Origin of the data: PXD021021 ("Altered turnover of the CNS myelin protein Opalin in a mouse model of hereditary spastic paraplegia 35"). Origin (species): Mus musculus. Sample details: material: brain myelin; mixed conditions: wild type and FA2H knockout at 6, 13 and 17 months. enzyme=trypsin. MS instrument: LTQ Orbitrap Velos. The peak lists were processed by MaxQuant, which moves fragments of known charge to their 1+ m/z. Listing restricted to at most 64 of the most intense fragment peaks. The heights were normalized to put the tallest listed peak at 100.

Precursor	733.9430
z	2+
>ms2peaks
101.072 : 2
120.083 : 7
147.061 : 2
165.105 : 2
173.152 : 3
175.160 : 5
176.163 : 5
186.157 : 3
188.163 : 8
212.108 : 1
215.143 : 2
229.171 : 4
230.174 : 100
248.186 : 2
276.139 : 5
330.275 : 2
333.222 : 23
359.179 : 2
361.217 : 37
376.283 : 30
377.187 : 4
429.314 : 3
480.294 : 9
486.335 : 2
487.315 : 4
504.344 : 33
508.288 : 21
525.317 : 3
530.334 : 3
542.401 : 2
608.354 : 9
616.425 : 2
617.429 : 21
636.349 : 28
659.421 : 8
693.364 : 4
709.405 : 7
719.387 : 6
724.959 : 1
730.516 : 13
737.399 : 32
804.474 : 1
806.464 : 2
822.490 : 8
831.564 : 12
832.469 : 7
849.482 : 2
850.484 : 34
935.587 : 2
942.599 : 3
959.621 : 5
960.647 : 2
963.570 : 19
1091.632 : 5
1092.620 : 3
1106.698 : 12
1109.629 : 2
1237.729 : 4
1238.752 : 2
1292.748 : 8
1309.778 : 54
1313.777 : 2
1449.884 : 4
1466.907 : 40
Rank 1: [+229.1629]-MFQTLIQK[+229.1629], 99%
Calculated mass: 1465.8733 Da
Backbone bonds with an ion: 7 of 7
Protein's organism: Mus musculus
Residues the ladder does not order: none
Annotated peaks:
- imm Q, 101.072
- imm F, 120.083
- int. TL, 215.143
- cleaved tag, 230.174
- int. FQ, 276.139
- a1+, 333.222
- int. FQT-H2O, 359.179
- b1+, 361.217
- y1+, 376.283
- int. FQT, 377.187
- a2+, 480.294
- y2-H2O+, 486.335
- y2-NH3+, 487.315
- y2+, 504.344
- b2+, 508.288
- a3+, 608.354
- y3+, 617.429
- b3+, 636.349
- a4+, 709.405
- b4-H2O+, 719.387
- precursor-H2O++, 724.959
- y4+, 730.516
- b4+, 737.399
- a5+, 822.490
- y5+, 831.564
- b5-H2O+, 832.469
- b5+, 850.484
- y6-NH3+, 942.599
- y6+, 959.621
- b6+, 963.570
- b7+, 1091.632
- y7+, 1106.698
- precursor+, 1466.907